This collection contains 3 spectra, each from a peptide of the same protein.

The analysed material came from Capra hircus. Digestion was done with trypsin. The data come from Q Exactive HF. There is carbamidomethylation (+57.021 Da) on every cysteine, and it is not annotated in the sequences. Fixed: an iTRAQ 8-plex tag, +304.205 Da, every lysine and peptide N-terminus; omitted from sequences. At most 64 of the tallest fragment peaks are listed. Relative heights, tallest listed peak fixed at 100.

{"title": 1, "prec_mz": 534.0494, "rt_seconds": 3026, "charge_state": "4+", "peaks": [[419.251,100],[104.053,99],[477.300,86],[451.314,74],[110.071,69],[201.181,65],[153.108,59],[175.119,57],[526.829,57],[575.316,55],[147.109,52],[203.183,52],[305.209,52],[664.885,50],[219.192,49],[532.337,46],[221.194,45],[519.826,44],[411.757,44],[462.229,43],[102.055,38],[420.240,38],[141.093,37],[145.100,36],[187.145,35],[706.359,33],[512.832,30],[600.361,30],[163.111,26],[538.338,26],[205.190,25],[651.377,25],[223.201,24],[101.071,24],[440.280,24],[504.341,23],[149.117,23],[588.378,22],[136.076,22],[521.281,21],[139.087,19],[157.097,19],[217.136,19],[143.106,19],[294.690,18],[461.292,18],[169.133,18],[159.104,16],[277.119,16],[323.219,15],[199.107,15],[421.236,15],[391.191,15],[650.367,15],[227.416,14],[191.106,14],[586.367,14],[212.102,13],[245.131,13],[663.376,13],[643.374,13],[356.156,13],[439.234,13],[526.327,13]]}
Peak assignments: y1 175.119, y3 391.191, y4 462.229, y5 575.316, y6 706.359, b2 521.281, b3(2+) 477.300, b4(2+) 526.829, b5(2+) 600.361, b6(2+) 664.885, imm E 102.055, imm M 104.053, intact tag 305.209
Possible sequences: {"TDKVFEVMLATDR": "confident"}

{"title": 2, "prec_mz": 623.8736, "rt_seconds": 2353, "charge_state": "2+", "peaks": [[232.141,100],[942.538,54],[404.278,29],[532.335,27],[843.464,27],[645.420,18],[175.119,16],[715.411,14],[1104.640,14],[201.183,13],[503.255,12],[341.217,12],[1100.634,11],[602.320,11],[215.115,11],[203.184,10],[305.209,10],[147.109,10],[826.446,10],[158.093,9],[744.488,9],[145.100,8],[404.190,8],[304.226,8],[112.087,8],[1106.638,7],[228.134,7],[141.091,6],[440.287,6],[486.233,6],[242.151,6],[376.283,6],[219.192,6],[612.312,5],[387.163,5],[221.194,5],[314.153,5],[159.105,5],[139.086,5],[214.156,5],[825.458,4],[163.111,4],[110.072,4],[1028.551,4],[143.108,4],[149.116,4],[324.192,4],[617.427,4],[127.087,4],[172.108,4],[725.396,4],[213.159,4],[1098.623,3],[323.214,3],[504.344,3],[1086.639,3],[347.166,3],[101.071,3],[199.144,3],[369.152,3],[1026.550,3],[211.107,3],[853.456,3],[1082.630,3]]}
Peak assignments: y1 175.119, y2 232.141, y3 347.166, y4 404.190, y5 503.255, y6 602.320, y7 715.411, y8 843.464, b1 404.278, b2 532.335, b3 645.420, b4 744.488, y1-NH3 158.093, y2-NH3 215.115, y4-NH3 387.163, y5-NH3 486.233, y8-H2O 825.458, y8-NH3 826.446, a1 376.283, a2 504.344, a3 617.427, VV internal 199.144, LV internal 213.159, QL-CO internal 214.156, QL internal 242.151, QLV internal 341.217, QLVV internal 440.287, imm Q 101.071, imm R-NH3 112.087, intact tag 305.209
Possible sequences: {"VQLVVGDGR": "confident"}

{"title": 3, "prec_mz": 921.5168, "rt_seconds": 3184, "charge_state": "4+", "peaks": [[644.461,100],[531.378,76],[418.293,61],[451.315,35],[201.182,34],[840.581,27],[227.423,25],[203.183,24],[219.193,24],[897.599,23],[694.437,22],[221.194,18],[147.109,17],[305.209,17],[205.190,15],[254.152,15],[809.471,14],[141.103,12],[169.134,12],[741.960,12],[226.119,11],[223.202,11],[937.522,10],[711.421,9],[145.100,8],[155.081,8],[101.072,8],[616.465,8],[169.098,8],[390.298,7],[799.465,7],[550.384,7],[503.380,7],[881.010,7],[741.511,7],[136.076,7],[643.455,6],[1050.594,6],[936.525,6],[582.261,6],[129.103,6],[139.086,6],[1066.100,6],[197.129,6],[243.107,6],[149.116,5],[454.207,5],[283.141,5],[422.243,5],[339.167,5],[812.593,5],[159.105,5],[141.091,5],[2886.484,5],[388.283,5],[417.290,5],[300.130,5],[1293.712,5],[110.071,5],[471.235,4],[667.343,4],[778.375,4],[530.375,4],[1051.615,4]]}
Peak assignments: y1 451.315, y2 550.384, y4 694.437, y5 809.471, y6 937.522, y7 1050.594, y8(2+) 741.960, y9(2+) 799.465, y10(2+) 881.010, y13(2+) 1066.100, b1 418.293, b2 531.378, b3 644.461, b4 741.511, b5 840.581, b6 897.599, y11-NH3(2+) 936.525, a1 390.298, a2 503.380, a3 616.465, PA-CO internal 141.103, GP internal 155.081, PA internal 169.098, PV-CO internal 169.134, PV internal 197.129, GPA internal 226.119, NQ internal 243.107, GPAG internal 283.141, GNQ internal 300.130, imm Q 101.072, imm Y 136.076, intact tag 305.209
Possible sequences: {"LILPVGPAGGNQMLEQYDKLQDGSVK": "confident"}

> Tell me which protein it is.
Protein-L-isoaspartate O-methyltransferase (PCMT1, A0A452G457).

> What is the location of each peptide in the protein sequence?
TDKVFEVMLATDR (83-95), VQLVVGDGR (194-202), LILPVGPAGGNQMLEQYDKLQDGSVK (237-262).

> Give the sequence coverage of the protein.
Coverage by residue: 48 of 298 (16%).